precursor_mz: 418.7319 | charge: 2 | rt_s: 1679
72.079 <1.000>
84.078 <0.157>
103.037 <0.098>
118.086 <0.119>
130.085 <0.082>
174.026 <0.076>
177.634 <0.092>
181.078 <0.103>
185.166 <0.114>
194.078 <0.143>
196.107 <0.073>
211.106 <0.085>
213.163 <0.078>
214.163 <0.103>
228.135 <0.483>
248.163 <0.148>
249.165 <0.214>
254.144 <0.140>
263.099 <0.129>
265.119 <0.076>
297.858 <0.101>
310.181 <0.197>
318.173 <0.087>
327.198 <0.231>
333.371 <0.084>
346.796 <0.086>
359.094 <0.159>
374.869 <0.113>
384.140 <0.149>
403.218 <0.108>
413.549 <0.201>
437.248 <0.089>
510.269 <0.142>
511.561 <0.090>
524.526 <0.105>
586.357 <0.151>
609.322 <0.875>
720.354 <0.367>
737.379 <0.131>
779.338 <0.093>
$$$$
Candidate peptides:
  VQVFDTK (0.95)
Chemical formula: C38H61N9O12
Theoretical neutral mass: 835.4440 Da
Precursor error: +6.3 ppm
Backbone bonds with an ion: 4 of 6
Peak assignments:
m/z 248.163: y2
m/z 609.322: y5
m/z 737.379: y6
m/z 228.135: b2
m/z 327.198: b3
m/z 130.085: y1-NH3
m/z 720.354: y6-NH3
m/z 211.106: b2-NH3
m/z 310.181: b3-NH3
m/z 72.079: imm(V)

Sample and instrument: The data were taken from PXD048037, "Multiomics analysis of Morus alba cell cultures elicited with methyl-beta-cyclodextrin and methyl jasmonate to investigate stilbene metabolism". Organism of origin: Morus alba. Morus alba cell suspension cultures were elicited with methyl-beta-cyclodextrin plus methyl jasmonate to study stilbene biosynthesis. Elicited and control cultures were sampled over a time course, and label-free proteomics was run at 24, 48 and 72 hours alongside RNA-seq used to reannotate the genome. The sample: material: suspension culture cells; extract: total protein, phenol extraction, tryptic digest. Protein digestion was performed with trypsin. Fragmentation by CID; spectra measured on 6550 iFunnel Q-TOF LC/MS.